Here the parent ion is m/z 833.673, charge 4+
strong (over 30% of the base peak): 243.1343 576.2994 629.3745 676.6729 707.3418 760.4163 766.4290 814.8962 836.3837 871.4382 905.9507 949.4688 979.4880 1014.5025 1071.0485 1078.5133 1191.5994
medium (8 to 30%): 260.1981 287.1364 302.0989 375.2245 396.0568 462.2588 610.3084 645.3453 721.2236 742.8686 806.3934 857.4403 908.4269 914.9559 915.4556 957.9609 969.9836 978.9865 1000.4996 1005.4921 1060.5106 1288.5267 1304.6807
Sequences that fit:
1) IVKPN[Deamidated]GEKPDEFESGISQALLELEMNSDLK (0.80)
Fragment ions:
243.13 int(LE)
260.20 y2
287.14 int(SQA)
302.10 int(N[Deamidated]GE)
375.22 y3
462.26 y4
576.30 y5
610.31 b17^3
676.67 b19^3
707.34 y6
742.87 b13^2
814.90 b15^2
836.38 y7
871.44 b16^2
905.95 b17-H2O^2
914.96 b17^2
915.46 b17^2 M+1
949.47 y8
969.98 b18-H2O^2
978.99 b18^2
979.49 b18^2 M+1
1005.49 b19-H2O^2
1014.50 b19^2
1060.51 y9-H2O
1071.05 b20^2
1078.51 y9
1191.60 y10
1304.68 y11

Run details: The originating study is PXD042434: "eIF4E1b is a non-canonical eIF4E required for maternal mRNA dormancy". Taxonomy: Danio rerio. The enzyme used for digestion was trypsin. The data were collected using HCD fragmentation.